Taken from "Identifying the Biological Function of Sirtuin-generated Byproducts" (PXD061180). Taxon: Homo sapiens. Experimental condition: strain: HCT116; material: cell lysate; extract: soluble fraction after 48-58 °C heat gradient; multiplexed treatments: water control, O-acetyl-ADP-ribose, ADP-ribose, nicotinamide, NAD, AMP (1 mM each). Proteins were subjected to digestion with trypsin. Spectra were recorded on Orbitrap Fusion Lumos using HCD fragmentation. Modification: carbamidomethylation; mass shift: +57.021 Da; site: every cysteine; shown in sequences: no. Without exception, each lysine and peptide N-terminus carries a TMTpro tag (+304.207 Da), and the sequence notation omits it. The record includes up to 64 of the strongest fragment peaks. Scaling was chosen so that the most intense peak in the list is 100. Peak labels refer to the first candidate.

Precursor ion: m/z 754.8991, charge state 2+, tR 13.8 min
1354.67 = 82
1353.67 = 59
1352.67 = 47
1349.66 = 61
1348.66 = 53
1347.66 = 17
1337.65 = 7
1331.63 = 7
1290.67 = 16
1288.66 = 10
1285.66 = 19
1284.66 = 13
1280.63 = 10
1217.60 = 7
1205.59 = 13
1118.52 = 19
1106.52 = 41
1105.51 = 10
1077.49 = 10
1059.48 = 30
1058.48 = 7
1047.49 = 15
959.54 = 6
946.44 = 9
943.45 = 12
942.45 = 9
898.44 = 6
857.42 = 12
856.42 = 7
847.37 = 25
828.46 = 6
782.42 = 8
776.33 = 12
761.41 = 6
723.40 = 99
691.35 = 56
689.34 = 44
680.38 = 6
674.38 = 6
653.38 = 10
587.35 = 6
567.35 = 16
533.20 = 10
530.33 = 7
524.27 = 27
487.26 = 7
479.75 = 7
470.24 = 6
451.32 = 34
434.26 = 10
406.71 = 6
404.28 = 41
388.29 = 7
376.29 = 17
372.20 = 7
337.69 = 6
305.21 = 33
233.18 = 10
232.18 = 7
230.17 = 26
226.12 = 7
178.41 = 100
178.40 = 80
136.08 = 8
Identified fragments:
404.28 b1+
451.32 y1+
305.21 tag ion
376.29 a1+
567.35 b2+
943.45 b5+
653.38 y3+
1105.51 y6+
942.45 y5+
136.08 Imm-Y
782.42 y4+
1058.48 b6+
856.42 b4+
Peptide matches: {"VYCESDK": "fairly high"}
Modifications: only the fixed ones | Molecular formula: C53[13C]14H107N11[15N]4O21S | Monoisotopic mass: 1507.7838 Da | Precursor error: -0.1 ppm | Matched intensity: 15% | Cleavages seen: 6 of 6 | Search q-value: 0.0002 | Measured neutral mass: 1507.784 Da